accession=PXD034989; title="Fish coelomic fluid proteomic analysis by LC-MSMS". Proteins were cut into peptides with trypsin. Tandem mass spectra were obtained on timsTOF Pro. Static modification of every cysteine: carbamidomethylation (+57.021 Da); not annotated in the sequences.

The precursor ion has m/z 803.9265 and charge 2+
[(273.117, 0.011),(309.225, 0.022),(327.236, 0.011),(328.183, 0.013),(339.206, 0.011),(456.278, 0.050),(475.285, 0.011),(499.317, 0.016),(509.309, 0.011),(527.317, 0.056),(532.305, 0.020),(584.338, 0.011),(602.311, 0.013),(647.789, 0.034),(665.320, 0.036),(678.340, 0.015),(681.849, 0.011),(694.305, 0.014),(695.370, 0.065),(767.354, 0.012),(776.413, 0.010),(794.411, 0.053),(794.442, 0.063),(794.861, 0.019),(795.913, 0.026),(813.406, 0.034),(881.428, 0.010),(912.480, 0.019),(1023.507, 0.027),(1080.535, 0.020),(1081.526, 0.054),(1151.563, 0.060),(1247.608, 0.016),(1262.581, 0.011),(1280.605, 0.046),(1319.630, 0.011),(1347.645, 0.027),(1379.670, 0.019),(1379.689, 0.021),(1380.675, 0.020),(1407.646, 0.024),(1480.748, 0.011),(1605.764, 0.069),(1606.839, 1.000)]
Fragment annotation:
* 475.29 = y4
* 532.31 = y5 +G
* 695.37 = y6 +Y
* 794.44 = y7 +V
* 1023.51 = y9 +ND
* 1080.54 = y10 +G
* 1151.56 = y11 +A
* 1280.61 = y12 +E
* 1379.69 = y13 +V
* 327.24 = b3 +KVV
* 456.28 = b4 +E
* 527.32 = b5 +A
* 584.34 = b6 +G
* 813.41 = b8 +ND
* 912.48 = b9 +V
* 1347.65 = b13
* 678.34 = y6-NH3
* 1262.58 = y12-H2O
* 309.23 = b3-H2O
* 509.31 = b5-H2O
* 665.32 = b13-H2O++
* 1606.84 = p
* 273.12 = GNT internal
* 328.18 = VVE internal
Top hit: KVVEAGNDVYGNTIK (99%)
Modified residues: none | Elemental formula: C70H115N19O24 | Error: +1.4 ppm | Backbone bonds with an ion: 10 of 14 | Residues whose order the peaks leave open: K1-V2, N7-D8, N12-T13, I14-K15